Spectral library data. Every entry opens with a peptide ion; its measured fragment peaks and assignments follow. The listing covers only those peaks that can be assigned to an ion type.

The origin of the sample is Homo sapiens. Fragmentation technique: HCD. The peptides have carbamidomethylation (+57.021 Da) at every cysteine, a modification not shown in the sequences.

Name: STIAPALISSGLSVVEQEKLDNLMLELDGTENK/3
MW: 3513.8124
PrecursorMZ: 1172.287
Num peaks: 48
129.104 8 y1-H2O
141.104 11 AP-CO internal
161.095 5 a2
169.099 33 AP internal
171.079 10 b2-H2O
185.131 6 IA internal
187.147 2 TI-CO internal
189.089 18 b2
215.142 5 TI internal
240.137 14 APA internal
244.132 2 y2-NH3
261.159 13 y2
282.185 45 IAP internal
284.164 100 b3-H2O
302.175 61 b3
345.218 6 a4
353.223 13 IAPA internal
355.202 12 b4-H2O
372.193 4 y3-H2O
373.213 36 b4
395.271 19 PALI internal
482.303 7 PALIS internal
491.253 4 y4
523.295 6 b6-H2O
530.265 2 y5-H2O
541.306 7 b6
548.274 51 y5
636.379 12 b7-H2O
654.398 9 b7
663.301 19 y6
749.463 7 b8-H2O
767.479 4 b8
776.388 19 y7
887.429 2 y8-H2O
905.431 18 y8
1018.521 15 y9
1149.560 15 y10
1202.606 6 y21++
1262.658 6 y11
1287.679 6 y23++
1331.186 5 y24++
1331.692 12 y24++ isotope
1374.714 18 y25++
1375.207 38 y25++ isotope
1487.790 4 y27++
1571.836 29 y29++
1604.804 7 y14
1732.883 6 y15
Probability: 99%

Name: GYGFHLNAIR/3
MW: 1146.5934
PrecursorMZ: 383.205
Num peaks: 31
110.072 33 imm H
120.081 10 imm F
136.076 100 imm Y
158.093 4 y1-NH3
175.119 19 y1
177.102 11 GF-CO internal
186.088 1 NA internal
193.097 82 a2
205.097 1 GF internal
221.092 4 b2
223.156 11 HL-CO internal
228.134 2 LN internal
251.150 12 HL internal
257.140 1 FH-CO internal
271.177 4 y2-NH3
285.135 5 FH internal
288.203 3 y2
299.172 8 LNA internal
342.156 18 GFH internal
342.213 2 y3-NH3
353.706 1 y6-NH3++
359.241 8 y3
362.217 28 y6++
435.752 1 y7++
436.229 2 HLNA internal
456.256 7 y4-NH3
464.263 4 y8++
473.284 41 y4
586.368 56 y5
706.401 1 y6-NH3
723.427 12 y6
Probability: 99%

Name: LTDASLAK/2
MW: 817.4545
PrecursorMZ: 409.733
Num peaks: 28
129.102 15 y1-H2O
130.086 7 y1-NH3
147.112 15 y1
159.076 2 AS internal
187.071 2 DA internal
187.144 65 a2
197.128 8 b2-H2O
200.140 5 y2-H2O
201.123 2 y2-NH3
215.138 23 b2
217.082 6 TD internal
218.149 30 y2
254.149 11 ASL-H2O internal
256.091 15 DAS-H2O internal
272.161 4 ASL internal
274.103 11 DAS internal
288.118 2 TDA internal
312.154 2 b3-H2O
331.232 12 y3
343.195 2 ASLA internal
375.151 3 TDAS internal
387.186 7 DASL internal
418.262 12 y4
470.221 7 b5-H2O
489.302 41 y5
604.328 100 y6
687.363 7 y7-H2O
705.376 70 y7
Probability: 99%

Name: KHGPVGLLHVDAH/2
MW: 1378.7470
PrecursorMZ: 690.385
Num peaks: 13
110.072 100 imm H
156.078 85 y1
227.114 33 y2
254.149 21 GPV internal
266.162 67 b2
323.183 22 b3
626.338 39 y12++
681.877 31 precursor-NH3++
861.461 22 y8
1057.581 38 y10
1114.618 92 y11
1115.617 94 y11 isotope
1153.659 28 b11
Probability: 99%

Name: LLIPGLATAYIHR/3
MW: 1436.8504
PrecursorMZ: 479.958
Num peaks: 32
110.071 50 imm H
127.086 8 PG-CO internal
136.075 12 imm Y
143.116 6 GL-CO internal
155.080 62 PG internal
171.110 5 GL internal
173.090 4 AT internal
175.118 22 y1
183.147 4 IP-CO internal
199.179 100 a2
211.142 4 IP internal
226.117 8 ATA-H2O internal
227.173 91 b2
244.128 6 ATA internal
268.163 41 IPG internal
312.176 14 y2
339.200 20 PGLA internal
366.870 7 y10+++
425.258 15 y3
492.270 4 y9-H2O++
501.276 7 y9++
540.800 11 y10-H2O++
541.292 7 y10-NH3++
549.802 45 y10++
588.321 25 y4
606.348 5 y11++
659.357 25 y5
760.404 50 y6
831.440 43 y7
944.521 11 y8
1001.543 28 y9
1098.605 5 y10
Probability: 99%

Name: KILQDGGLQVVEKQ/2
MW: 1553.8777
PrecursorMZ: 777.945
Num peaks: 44
101.107 4 a1
102.055 4 imm E
130.049 5 y1-NH3
147.076 28 y1
214.191 8 a2
224.174 5 b2-H2O
242.148 8 LQ internal
242.185 16 b2
258.143 26 y2-NH3
275.170 86 y2
327.274 8 a3
337.257 8 b3-H2O
355.269 19 b3
386.203 13 y3-H2O
404.212 53 y3
456.242 4 QVVE internal
477.273 19 b9++
483.324 8 b4
503.280 39 y4
526.804 18 b10++
576.341 6 b11++
598.354 31 b5
602.348 15 y5
704.915 5 b13++
712.394 11 b7
768.940 28 precursor-H2O++
769.431 46 precursor-NH3++
797.482 3 a8
825.482 21 b8
936.516 7 b9-NH3
953.536 68 b9
957.533 40 y9
1024.606 9 a10
1035.574 12 b10-NH3
1052.606 91 b10
1054.545 6 y10-H2O
1072.558 46 y10
1151.675 84 b11
1183.599 12 y11-NH3
1200.616 35 y11
1280.715 100 b12
1313.698 82 y12
1408.822 11 b13
1426.788 20 y13
Probability: 99%